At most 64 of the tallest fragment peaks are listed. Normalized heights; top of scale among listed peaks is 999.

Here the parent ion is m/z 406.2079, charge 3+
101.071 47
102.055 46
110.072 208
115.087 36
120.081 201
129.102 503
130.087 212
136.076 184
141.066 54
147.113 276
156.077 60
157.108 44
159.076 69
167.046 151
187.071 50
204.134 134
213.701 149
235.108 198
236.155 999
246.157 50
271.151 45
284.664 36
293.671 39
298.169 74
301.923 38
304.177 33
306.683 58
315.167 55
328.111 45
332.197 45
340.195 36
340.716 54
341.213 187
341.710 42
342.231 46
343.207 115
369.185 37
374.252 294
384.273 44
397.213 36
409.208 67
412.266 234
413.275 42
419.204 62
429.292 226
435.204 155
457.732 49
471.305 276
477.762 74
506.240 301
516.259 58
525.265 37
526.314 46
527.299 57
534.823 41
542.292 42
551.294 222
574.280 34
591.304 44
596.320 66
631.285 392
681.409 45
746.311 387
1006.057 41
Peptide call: N[+0.9840]FRPDDPARK
ID confidence: confident
Calculated monoisotopic mass: 1215.5996 Da
Mass error: +1.8 ppm
Explained intensity: 54%
Source protein: Dynamin-1 (Dnm1, P39053)
Position in protein: 316-325
Species: Mus musculus
Observed mass: 1215.602 Da
Residues the ladder does not order: A8-R9
Assignments: immonium F 120.081 | y1-H2O 129.102 | y1-NH3 130.087 | y1 147.113 | a2 235.108 | y4++ 236.155 | y5-H2O++ 284.664 | y5++ 293.671 | int FR 304.177 | y3 374.252 | b3 419.204 | y4 471.305 | y8++ 477.762 | b4 516.259 | y9-H2O++ 542.292 | y9++ 551.294 | b5 631.285 | b6 746.311

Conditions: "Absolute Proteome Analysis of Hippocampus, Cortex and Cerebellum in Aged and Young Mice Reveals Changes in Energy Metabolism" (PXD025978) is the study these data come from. Organism of origin: Mus musculus. The sample: strain: C57BL/10J; extract: SDS lysate, MED FASP LysC and trypsin digest. Proteolytic enzyme: trypsin. These are HCD spectra acquired on Q Exactive HF.